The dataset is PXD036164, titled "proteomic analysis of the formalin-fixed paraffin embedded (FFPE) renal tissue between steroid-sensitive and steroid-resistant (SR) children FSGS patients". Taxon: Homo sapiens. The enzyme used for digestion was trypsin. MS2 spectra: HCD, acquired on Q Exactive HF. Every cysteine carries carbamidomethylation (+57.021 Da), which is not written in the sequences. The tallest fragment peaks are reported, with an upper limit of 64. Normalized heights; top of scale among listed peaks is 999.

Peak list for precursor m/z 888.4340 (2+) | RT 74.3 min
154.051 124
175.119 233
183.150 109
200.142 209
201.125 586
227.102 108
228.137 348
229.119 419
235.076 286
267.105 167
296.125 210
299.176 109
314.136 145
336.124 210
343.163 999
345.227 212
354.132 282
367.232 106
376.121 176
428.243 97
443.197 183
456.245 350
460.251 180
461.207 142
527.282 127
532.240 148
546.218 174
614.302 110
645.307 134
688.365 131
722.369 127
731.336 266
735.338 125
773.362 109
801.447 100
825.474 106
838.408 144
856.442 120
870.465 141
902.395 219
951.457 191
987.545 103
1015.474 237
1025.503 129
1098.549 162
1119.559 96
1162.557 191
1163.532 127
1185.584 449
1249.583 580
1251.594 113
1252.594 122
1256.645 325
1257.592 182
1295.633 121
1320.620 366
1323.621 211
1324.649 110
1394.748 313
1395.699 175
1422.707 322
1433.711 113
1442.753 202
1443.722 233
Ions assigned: 267.11: y2; 354.13: y3; 902.40: y8; 1015.47: y9; 1162.56: y10; 1249.58: y11; 1320.62: y12; 1433.71: y13; 229.12: b2; 343.16: b3; 456.25: b4; 527.28: b5; 614.30: b6; 1025.50: b9; 1252.59: b11; 1422.71: b13; 336.12: y3-H2O; 1098.55: y10-CH4SO; 1185.58: y11-CH4SO; 856.44: b8-H2O; 201.13: a2; 200.14: internal IN-CO; 228.14: internal IN; 235.08: internal SM[Oxidation]
Putative IDs:
1. DINLASFIEQVAVSM[Oxidation]T with a sodium ion in place of a proton (+21.982 Da) (unlocalised) - 0.90
Measured neutral mass: 1774.853 Da